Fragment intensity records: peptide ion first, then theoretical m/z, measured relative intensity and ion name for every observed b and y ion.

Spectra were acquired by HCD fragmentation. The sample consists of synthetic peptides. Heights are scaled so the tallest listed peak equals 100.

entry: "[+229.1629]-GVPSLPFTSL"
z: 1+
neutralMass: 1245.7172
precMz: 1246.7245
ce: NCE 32
mass: [219.13,287.19,320.18,386.26,467.25,483.31,564.30,570.34,677.39,683.43,780.48,861.47,927.55,960.54,1028.60,1115.63]
rel: [1,20,4,100,2,4,36,63,6,89,3,13,8,1,7,4]
ann: ["y2","b1","y3","b2","y4","b3","y5","b4","y6","b5","b6","y8","b7","y9","b8","b9"]

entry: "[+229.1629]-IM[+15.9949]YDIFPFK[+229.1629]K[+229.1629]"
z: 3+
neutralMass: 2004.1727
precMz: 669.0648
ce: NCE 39
mass: [343.25,367.27,376.28,440.80,489.33,490.29,562.87,619.41,653.35,676.92,733.53,758.45,768.38,815.46,831.97,880.60,881.46,977.65,1028.53,1124.72,1237.81]
rel: [45,7,32,2,100,6,35,56,3,10,9,12,23,4,3,6,9,40,4,7,2]
ann: ["b1","y2++","y1","y3++","y4++","b2","y5++","y6++","b3","y7++","y2","y8++","b4","b9++","y9++","y3","b5","y4","b6","y5","y6"]

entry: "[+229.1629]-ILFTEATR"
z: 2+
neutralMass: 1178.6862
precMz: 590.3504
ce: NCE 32
mass: [175.12,276.17,343.25,347.20,456.34,476.25,577.29,603.41,704.45,724.36,833.50,837.45,904.53,1005.58]
rel: [90,5,85,69,43,5,15,39,31,41,86,100,53,32]
ann: ["y1","y2","b1","y3","b2","y4","y5","b3","b4","y6","b5","y7","b6","b7"]

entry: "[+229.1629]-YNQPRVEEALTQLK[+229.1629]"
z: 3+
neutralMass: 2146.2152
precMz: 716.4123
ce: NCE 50
mass: [376.28,393.23,444.75,489.36,494.28,507.28,558.80,617.42,623.32,635.34,658.84,718.47,732.39,831.55,888.49,902.59,1116.60,1245.64,1316.68,1429.76]
rel: [76,49,10,33,2,73,12,12,29,100,7,13,9,2,5,3,6,14,2,2]
ann: ["y1","b1","b5++","y2","b6++","b2","b7++","y3","b8++","b3","b9++","y4","b4","y5","b5","y6","b7","b8","b9","b10"]

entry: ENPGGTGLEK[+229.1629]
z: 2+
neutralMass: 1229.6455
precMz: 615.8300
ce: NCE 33
mass: [244.09,376.28,417.25,494.29,505.32,556.24,618.40,675.42,776.47,833.49,890.51,987.57]
rel: [6,11,5,100,20,1,7,21,6,7,7,6]
ann: ["b2","y1","y6++","y8++","y2","b6","y3","y4","y5","y6","y7","y8"]

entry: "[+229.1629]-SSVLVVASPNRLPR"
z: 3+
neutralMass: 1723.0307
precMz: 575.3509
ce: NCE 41
mass: [175.12,271.18,272.17,317.20,376.73,385.26,404.23,420.25,455.76,503.30,505.30,541.36,554.83,611.37,616.39,660.91,670.40,704.43,715.46,726.94,752.45,775.47,814.52,839.48,885.56,910.52,972.59,1009.59,1108.66,1221.74]
rel: [30,2,18,8,7,10,20,4,3,72,8,2,3,7,100,2,5,5,55,1,6,4,8,4,3,6,2,4,2,1]
ann: ["y1","y4++","y2","b1","y6++","y3","b2","y7++","y8++","b3","y9++","y4","y10++","y11++","b4","y12++","b11++","y13++","b5","b12++","y6","b13++","b6","y7","b7","y8","b8","y9","y10","y11"]